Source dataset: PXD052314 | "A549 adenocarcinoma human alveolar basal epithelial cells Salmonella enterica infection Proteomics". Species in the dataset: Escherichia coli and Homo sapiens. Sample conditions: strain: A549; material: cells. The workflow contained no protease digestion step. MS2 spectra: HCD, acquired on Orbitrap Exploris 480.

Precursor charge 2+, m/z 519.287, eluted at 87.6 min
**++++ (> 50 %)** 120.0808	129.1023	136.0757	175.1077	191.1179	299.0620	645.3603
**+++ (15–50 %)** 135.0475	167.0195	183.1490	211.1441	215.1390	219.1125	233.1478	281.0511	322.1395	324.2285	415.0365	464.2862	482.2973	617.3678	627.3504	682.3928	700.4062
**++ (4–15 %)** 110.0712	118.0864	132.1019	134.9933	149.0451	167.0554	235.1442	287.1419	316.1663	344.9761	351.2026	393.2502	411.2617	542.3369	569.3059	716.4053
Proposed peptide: AFPLLSAYVG, 99%
Mods: none
Chemical formula: C51H76N10O13
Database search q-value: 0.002
Source protein: Glutathione S-transferase P (GSTP1, P09211)
Species: Homo sapiens
Precursor neutral mass: 1036.559 Da
Assignments: 175.1077 (y2) | 219.1125 (b2) | 316.1663 (b3) | 542.3369 (b5) | 700.4062 (b7) | 682.3928 (b7-H2O) | 191.1179 (a2) | 322.1395 (internal-SAY) | 324.2285 (internal-PLL) | 411.2617 (internal-PLLS) | 482.2973 (internal-PLLSA) | 645.3603 (internal-PLLSAY) | 120.0808 (immonium F) | 136.0757 (immonium Y)